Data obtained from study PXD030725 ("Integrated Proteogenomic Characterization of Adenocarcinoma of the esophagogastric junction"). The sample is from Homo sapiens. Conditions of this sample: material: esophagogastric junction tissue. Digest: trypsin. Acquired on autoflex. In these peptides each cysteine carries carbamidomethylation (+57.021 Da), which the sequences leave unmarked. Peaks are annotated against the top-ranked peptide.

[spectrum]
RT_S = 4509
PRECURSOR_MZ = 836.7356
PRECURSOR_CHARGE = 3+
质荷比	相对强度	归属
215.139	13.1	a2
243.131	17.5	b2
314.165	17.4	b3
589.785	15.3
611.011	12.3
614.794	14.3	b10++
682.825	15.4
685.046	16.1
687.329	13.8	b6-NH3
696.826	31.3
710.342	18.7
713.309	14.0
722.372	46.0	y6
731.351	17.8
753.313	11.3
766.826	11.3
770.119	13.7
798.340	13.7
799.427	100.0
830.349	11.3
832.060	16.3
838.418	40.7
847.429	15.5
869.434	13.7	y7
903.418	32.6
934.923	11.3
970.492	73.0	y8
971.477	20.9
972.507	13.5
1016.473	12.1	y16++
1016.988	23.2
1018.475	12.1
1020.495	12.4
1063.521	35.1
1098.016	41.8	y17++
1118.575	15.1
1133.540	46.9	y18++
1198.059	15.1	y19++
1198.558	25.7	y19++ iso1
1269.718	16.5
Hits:
- IEAYNICHLNYFTFSPIYDK (highly likely, 90%)
Elemental formula: C118H166N26O33S
Species: Homo sapiens
Precursor neutral mass: 2507.185 Da